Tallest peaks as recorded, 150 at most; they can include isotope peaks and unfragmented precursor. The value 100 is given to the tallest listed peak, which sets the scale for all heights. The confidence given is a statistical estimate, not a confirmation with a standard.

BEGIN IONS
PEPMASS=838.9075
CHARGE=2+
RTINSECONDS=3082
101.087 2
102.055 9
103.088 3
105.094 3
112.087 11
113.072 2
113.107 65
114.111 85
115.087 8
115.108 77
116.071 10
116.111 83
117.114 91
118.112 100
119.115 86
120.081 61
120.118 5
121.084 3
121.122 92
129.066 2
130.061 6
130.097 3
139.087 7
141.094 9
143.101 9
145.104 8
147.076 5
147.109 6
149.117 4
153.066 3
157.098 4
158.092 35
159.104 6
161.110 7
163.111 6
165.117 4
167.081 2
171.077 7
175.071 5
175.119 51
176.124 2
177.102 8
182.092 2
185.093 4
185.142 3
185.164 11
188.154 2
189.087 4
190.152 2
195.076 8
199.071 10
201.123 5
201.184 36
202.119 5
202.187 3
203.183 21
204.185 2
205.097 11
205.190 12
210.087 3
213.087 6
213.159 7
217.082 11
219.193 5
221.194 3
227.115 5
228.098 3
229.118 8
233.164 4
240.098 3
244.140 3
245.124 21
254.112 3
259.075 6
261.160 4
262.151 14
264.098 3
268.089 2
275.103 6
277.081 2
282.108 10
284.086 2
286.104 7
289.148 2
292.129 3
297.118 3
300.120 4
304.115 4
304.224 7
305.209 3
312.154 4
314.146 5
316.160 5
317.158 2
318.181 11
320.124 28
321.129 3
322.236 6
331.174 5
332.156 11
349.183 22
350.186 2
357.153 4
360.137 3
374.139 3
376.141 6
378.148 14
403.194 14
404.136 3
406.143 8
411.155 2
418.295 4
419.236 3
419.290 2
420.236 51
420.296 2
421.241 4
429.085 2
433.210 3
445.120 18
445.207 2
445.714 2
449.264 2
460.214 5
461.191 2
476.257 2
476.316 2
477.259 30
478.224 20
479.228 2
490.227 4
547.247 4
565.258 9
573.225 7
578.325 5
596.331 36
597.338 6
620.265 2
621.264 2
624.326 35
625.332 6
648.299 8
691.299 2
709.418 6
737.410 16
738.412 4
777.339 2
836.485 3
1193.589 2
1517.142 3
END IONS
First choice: [iTRAQ8plex]-DGFLVEM[Oxidation]SESSR (confidence 0.99)
PTMs: an iTRAQ 8-plex tag on the N-terminus and oxidation on M7 | Elemental formula: C63[13C]7H113N18[15N]O26S | Theoretical neutral mass: 1675.8030 Da | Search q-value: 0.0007 | Protein: Active breakpoint cluster region-related protein (Abr, A0A0G2JTR4) | Protein positions: 305-316
Matched peaks: 118.112 [reporter ion], 121.122 [reporter ion], 117.114 [reporter ion], 119.115 [reporter ion], 114.111 [reporter ion], 116.111 [reporter ion], 115.108 [reporter ion], 113.107 [reporter ion], 175.119 [y(1)], 420.236 [b(1)], 596.331 [a(3)], 624.326 [b(3)], 158.092 [y(1)-NH3], 477.259 [b(2)], 349.183 [y(3)], 245.124 [y(2)-NH3], 478.224 [y(4)], 737.410 [b(4)], 262.151 [y(2)], 112.087 [imm. R-NH3], 217.082 [int(SE)], 185.164 [int(LV-CO)], 332.156 [y(3)-NH3], 205.097 [int(GF)], 318.181 [int(GFL)], 199.071 [int(SE-H2O)], 102.055 [imm. E], 565.258 [y(5)], 177.102 [int(GF-CO)], 648.299 [y(6)-CH4SO], 229.118 [int(VE)], 286.104 [int(SES-H2O)], 213.159 [int(LV)], 597.338 [a(3) isotope], 625.332 [b(3) isotope], 259.075 [int(EM[Oxidation]-H2O)], 709.418 [a(4)], 175.071 [int(SS)], 120.118 [reporter ion], 147.076 [int(SS-CO)], 201.123 [int(VE-CO)], 331.174 [y(3)-H2O], 460.214 [y(4)-H2O], 304.115 [int(SES)], 233.164 [int(FL-CO)], 261.160 [int(FL)], 189.087 [int(SE-CO)], 738.412 [b(4) isotope], 421.241 [b(1) isotope], 547.247 [y(5)-H2O], 305.209 [tag ion], 244.140 [y(2)-H2O], 836.485 [b(5)], 176.124 [y(1) isotope], 461.191 [y(4)-NH3], 479.228 [y(4) isotope], 777.339 [y(7)-CH4SO], 1193.589 [y(11)-CH4SO], 449.264 [a(2)], 350.186 [y(3) isotope], 277.081 [int(EM[Oxidation])]

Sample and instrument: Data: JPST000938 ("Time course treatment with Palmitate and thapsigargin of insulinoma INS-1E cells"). The sample was obtained from Rattus rattus. The proteins were cleaved with trypsin. The instrument in this experiment was LTQ Orbitrap Velos; ions were fragmented by HCD.